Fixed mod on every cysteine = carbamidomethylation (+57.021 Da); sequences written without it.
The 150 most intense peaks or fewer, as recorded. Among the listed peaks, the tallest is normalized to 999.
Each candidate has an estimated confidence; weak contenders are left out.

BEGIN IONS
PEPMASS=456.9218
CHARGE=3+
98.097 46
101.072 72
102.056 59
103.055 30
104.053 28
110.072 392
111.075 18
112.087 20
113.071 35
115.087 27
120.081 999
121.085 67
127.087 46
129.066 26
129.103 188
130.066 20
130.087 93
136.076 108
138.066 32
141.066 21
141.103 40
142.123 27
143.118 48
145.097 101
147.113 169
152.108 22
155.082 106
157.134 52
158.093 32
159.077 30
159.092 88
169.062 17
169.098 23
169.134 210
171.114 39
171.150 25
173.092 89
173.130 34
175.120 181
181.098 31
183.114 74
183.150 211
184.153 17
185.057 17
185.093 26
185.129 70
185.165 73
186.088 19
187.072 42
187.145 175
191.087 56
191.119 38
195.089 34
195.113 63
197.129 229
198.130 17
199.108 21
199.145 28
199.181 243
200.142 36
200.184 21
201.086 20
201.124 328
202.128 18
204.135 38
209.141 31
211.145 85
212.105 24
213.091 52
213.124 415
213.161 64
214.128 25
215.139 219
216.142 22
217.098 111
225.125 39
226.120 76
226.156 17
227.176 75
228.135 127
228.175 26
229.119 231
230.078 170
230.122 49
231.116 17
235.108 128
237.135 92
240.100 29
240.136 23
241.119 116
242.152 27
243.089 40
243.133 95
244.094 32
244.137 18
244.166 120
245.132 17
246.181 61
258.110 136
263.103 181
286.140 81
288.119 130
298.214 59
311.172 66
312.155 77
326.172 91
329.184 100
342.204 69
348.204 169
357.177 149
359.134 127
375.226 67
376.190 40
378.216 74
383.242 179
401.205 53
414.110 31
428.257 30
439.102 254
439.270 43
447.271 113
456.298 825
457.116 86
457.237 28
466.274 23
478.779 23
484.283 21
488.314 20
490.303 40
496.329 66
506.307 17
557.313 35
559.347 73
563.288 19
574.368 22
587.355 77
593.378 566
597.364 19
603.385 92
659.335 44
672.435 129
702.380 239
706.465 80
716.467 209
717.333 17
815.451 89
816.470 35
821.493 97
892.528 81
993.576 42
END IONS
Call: FDLTADLPLHVK (0.99)
Formula: C64H101N15O18 | Monoisotopic mass: 1367.7449 Da | Error: -1.0 ppm | Source protein: Tyrocidine synthase 3 (tycC3, A0ABY3YY77) | Order not fixed by the main ion series: F1-D2
Peak labels: H immonium 110.072 | H immonium isotope 111.075 | F immonium 120.081 | F immonium isotope 121.085 | y(1)-H2O 129.103 | y(1)-NH3 130.087 | y(1) 147.113 | a(2) 235.108 | y(2) 246.181 | b(2) 263.103 | TAD internal 288.119 | DLP internal 326.172 | PLH internal 348.204 | b(3) 376.190 | y(3) 383.242 | DLTA internal 401.205 | PLHV internal 447.271 | y(4) 496.329 | y(5) 593.378 | y(6) 706.465 | y(7) 821.493 | y(8) 892.528 | y(9) 993.576

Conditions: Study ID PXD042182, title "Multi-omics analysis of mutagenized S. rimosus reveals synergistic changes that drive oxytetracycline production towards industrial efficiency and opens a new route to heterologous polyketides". Sampled organism(s): Streptomyces rimosus subsp. rimosus. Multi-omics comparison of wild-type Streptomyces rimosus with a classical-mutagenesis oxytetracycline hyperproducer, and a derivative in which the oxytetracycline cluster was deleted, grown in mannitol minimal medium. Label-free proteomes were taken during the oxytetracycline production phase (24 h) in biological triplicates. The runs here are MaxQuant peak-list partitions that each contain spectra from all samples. The digesting enzyme was trypsin. MS used: Q Exactive HF. These are deconvoluted peaks, so an ion of higher charge, the precursor included, can appear at its 1+ m/z.